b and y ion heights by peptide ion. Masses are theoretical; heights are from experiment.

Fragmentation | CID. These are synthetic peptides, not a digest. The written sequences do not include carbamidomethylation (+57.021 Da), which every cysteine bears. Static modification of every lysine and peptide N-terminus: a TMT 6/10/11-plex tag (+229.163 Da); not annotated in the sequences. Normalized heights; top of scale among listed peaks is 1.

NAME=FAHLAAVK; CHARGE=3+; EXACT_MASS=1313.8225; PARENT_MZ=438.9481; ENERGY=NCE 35
peak_mz: 273.69; ab: 0.01; ion: y3 2+
peak_mz: 293.17; ab: 0.59; ion: b3 2+
peak_mz: 349.71; ab: 0.78; ion: b4 2+
peak_mz: 365.75; ab: 0.06; ion: y5 2+
peak_mz: 376.28; ab: 0.56; ion: y1
peak_mz: 377.24; ab: 0.09; ion: b1
peak_mz: 385.23; ab: 1.00; ion: b5 2+
peak_mz: 420.75; ab: 0.97; ion: b6 2+
peak_mz: 434.28; ab: 0.01; ion: y6 2+
peak_mz: 448.28; ab: 0.05; ion: b2
peak_mz: 469.80; ab: 0.02; ion: y7 2+
peak_mz: 470.28; ab: 0.17; ion: b7 2+
peak_mz: 475.34; ab: 0.47; ion: y2
peak_mz: 546.38; ab: 0.78; ion: y3
peak_mz: 585.33; ab: 0.51; ion: b3
peak_mz: 617.42; ab: 0.60; ion: y4
peak_mz: 698.42; ab: 0.03; ion: b4
peak_mz: 730.50; ab: 0.03; ion: y5
//

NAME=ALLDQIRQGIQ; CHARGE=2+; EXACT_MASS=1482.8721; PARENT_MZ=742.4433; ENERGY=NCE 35
peak_mz: 301.21; ab: 0.07; ion: b1
peak_mz: 414.29; ab: 0.08; ion: b2
peak_mz: 520.33; ab: 0.03; ion: b7 2+
peak_mz: 527.38; ab: 0.08; ion: b3
peak_mz: 584.36; ab: 0.07; ion: b8 2+
peak_mz: 612.87; ab: 0.10; ion: b9 2+
peak_mz: 642.40; ab: 1.00; ion: b4
peak_mz: 669.41; ab: 0.01; ion: b10 2+
peak_mz: 714.43; ab: 0.05; ion: y6
peak_mz: 770.46; ab: 0.03; ion: b5
peak_mz: 842.48; ab: 0.81; ion: y7
peak_mz: 957.51; ab: 0.06; ion: y8
peak_mz: 1070.60; ab: 0.05; ion: y9
peak_mz: 1183.68; ab: 0.05; ion: y10
peak_mz: 1224.73; ab: 0.03; ion: b9
//

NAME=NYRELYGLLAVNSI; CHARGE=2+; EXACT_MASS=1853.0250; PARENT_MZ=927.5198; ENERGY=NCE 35
peak_mz: 344.21; ab: 0.01; ion: b1
peak_mz: 563.30; ab: 0.05; ion: b7 2+
peak_mz: 616.37; ab: 0.01; ion: y6
peak_mz: 619.84; ab: 0.23; ion: b8 2+
peak_mz: 663.38; ab: 0.03; ion: b3
peak_mz: 676.38; ab: 0.47; ion: b9 2+
peak_mz: 711.90; ab: 1.00; ion: b10 2+
peak_mz: 755.92; ab: 0.02; ion: y13 2+
peak_mz: 761.43; ab: 0.57; ion: b11 2+
peak_mz: 786.47; ab: 0.01; ion: y8
peak_mz: 792.42; ab: 0.05; ion: b4
peak_mz: 818.46; ab: 0.67; ion: b12 2+
peak_mz: 861.97; ab: 0.46; ion: b13 2+
peak_mz: 905.50; ab: 0.10; ion: b5
peak_mz: 949.54; ab: 0.01; ion: y9
peak_mz: 1068.57; ab: 0.12; ion: b6
peak_mz: 1125.59; ab: 0.05; ion: b7
peak_mz: 1238.67; ab: 0.13; ion: b8
peak_mz: 1347.76; ab: 0.01; ion: y12
peak_mz: 1351.76; ab: 0.15; ion: b9
peak_mz: 1422.79; ab: 0.14; ion: b10
peak_mz: 1510.83; ab: 0.02; ion: y13
peak_mz: 1521.86; ab: 0.09; ion: b11
//

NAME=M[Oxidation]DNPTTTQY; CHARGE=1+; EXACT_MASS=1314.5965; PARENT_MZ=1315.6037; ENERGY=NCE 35
peak_mz: 377.21; ab: 0.02; ion: b1
peak_mz: 492.23; ab: 0.28; ion: b2
peak_mz: 606.28; ab: 0.42; ion: b3
peak_mz: 703.33; ab: 0.03; ion: b4
peak_mz: 710.34; ab: 0.15; ion: y6
peak_mz: 804.38; ab: 0.25; ion: b5
peak_mz: 824.38; ab: 0.19; ion: y7
peak_mz: 905.42; ab: 0.43; ion: b6
peak_mz: 939.41; ab: 0.01; ion: y8
peak_mz: 1006.47; ab: 0.42; ion: b7
peak_mz: 1134.53; ab: 1.00; ion: b8
//

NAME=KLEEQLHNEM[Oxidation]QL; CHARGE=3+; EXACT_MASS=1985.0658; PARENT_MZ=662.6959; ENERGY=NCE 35
peak_mz: 260.16; ab: 0.04; ion: y2
peak_mz: 407.20; ab: 0.12; ion: y3
peak_mz: 415.28; ab: 0.08; ion: b3 2+
peak_mz: 479.80; ab: 0.12; ion: b4 2+
peak_mz: 543.83; ab: 0.32; ion: b5 2+
peak_mz: 600.37; ab: 0.60; ion: b6 2+
peak_mz: 650.28; ab: 0.04; ion: y5
peak_mz: 668.90; ab: 0.40; ion: b7 2+
peak_mz: 725.92; ab: 0.60; ion: b8 2+
peak_mz: 787.34; ab: 0.08; ion: y6
peak_mz: 790.45; ab: 1.00; ion: b9 2+
peak_mz: 863.96; ab: 0.76; ion: b10 2+
peak_mz: 927.99; ab: 0.08; ion: b11 2+
peak_mz: 1199.74; ab: 0.08; ion: b6
//